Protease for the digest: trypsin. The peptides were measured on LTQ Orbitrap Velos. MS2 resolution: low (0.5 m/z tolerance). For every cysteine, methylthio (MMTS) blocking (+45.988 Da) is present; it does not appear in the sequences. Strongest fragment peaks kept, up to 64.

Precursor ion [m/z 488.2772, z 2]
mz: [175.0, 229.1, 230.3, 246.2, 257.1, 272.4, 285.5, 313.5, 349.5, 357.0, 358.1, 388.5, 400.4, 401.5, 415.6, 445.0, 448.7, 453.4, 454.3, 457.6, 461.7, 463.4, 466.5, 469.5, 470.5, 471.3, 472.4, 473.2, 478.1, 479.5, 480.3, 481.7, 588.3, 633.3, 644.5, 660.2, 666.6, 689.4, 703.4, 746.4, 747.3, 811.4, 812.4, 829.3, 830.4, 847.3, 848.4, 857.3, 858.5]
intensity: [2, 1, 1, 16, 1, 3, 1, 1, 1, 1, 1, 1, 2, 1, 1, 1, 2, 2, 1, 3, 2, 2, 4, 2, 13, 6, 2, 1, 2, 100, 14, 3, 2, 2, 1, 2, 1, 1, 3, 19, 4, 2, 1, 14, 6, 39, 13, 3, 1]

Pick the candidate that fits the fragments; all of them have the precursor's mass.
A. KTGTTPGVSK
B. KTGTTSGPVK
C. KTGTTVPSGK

Best fit: B

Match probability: 99%
Fragment assignments: y2 (246.2), y8 (746.4), y9 (847.3), b7 (633.3), b9 (829.3), prec-H2O++ (479.5), y8 isotope (747.3), y9 isotope (848.4)